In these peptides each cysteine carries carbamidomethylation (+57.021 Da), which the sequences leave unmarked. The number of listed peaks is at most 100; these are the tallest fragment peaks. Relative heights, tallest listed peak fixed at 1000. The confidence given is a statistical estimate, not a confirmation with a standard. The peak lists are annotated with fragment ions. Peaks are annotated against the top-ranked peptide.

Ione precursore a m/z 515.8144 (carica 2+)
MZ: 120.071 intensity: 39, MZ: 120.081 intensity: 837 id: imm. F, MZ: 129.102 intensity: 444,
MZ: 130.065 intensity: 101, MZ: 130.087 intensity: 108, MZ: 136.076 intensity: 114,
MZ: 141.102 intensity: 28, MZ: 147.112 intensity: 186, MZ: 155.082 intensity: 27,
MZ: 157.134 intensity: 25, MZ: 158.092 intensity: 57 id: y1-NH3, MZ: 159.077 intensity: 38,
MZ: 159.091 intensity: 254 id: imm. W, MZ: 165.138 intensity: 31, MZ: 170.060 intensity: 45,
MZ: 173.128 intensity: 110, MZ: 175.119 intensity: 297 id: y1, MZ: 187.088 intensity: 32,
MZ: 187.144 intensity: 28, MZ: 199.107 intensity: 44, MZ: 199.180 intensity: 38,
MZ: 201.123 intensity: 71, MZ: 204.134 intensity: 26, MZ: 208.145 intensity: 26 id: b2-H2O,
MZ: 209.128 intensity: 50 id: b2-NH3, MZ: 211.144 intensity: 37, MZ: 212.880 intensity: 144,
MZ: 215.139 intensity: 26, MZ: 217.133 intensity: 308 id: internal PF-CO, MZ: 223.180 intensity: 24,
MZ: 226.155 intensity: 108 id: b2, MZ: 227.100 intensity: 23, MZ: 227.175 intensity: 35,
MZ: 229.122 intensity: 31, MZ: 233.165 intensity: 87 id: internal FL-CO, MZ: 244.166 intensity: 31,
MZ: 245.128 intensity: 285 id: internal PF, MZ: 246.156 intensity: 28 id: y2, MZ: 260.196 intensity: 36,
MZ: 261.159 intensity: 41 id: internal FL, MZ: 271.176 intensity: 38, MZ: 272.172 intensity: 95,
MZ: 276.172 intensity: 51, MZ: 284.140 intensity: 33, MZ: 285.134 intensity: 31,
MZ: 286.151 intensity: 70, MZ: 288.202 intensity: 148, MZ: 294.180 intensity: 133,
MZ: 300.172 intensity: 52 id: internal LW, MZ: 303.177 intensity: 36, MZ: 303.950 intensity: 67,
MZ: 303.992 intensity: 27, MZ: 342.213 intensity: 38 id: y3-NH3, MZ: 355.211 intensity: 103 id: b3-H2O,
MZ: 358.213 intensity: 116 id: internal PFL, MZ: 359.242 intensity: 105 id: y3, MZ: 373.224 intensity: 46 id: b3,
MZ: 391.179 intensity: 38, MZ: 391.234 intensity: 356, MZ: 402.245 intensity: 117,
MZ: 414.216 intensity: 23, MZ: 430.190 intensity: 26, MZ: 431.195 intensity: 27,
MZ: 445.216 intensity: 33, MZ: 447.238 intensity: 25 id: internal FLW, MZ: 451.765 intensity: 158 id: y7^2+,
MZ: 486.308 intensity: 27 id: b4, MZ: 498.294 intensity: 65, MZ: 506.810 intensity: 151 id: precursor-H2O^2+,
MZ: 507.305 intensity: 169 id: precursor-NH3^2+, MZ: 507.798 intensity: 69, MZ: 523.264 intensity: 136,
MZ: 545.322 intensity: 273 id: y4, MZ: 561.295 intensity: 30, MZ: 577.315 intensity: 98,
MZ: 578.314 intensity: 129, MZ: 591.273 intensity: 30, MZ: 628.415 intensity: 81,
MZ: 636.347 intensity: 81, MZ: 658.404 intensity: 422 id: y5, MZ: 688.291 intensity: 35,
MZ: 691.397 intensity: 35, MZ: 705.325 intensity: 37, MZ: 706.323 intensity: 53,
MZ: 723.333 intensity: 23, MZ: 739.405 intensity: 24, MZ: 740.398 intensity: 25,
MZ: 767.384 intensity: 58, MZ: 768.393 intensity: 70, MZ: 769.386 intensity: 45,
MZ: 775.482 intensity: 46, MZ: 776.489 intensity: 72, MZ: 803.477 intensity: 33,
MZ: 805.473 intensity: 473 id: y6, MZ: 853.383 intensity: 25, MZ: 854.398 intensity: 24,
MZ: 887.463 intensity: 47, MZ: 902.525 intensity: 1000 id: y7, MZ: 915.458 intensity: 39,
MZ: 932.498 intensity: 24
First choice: KPFLWLAR, confident, 99%
Theoretical neutral mass: 1029.6124 Da; Precursor error: +1.8 ppm; Explained intensity: 54%; Backbone bonds with an ion: 7 of 7; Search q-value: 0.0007; Protein match: GTP-binding nuclear protein Ran (RAN, P62826); Location: 159-166; Precursor neutral mass: 1029.614 Da; Peptide ends: one end was not made by the enzyme; Residues whose order the peaks leave open: none

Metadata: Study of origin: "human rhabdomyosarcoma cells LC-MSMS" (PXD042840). Derived from Homo sapiens. Sample details: strain: RD cell line; EV-A71 strain H; material: cells; medium: DMEM with 2% FBS; treatment: EV-A71 infection + vehicle (PBS); dose: MOI 0.01; time: 24 h. Proteolysis: trypsin. Setup: Q Exactive HF, HCD.